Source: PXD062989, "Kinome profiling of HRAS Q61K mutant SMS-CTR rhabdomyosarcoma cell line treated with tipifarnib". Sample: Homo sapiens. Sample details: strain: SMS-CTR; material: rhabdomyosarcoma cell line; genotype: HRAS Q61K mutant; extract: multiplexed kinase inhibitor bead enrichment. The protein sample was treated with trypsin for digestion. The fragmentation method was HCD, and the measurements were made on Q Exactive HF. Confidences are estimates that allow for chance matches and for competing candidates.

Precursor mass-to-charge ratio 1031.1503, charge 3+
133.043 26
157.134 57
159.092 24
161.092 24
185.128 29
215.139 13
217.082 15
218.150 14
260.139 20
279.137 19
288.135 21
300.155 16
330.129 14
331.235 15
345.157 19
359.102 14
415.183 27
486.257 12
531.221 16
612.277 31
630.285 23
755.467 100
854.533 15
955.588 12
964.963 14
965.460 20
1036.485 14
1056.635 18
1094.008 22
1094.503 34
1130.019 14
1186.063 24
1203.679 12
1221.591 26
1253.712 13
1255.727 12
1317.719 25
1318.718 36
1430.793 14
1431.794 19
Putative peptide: LADDVDLEQVANETHGHVGADLAALC[+57.0215]SEAA
Conf.: 0.90
Modified residues: carbamidomethylation on C26
Formula: C128H203N37O50S
Theoretical neutral mass: 3090.4200 Da
Bond coverage: 8 of 29
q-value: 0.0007
Protein match: Transitional endoplasmic reticulum ATPase (VCP, P55072)
Precursor neutral mass: 3090.429 Da
Order taken from the database: L1-A2, V5-A20, L22-A23, L25-E28
Ions assigned:
immonium C(cam): 133.04
a2: 157.13
y2: 161.09
b2: 185.13
b3: 300.16
internal-DDV: 330.13
internal-ALC[+57.0215]: 345.16
b4: 415.18
b20 2+: 1036.49
b21 2+: 1094.01
b21 2+ isotope: 1094.50
b23 2+: 1186.06
b24 2+: 1221.59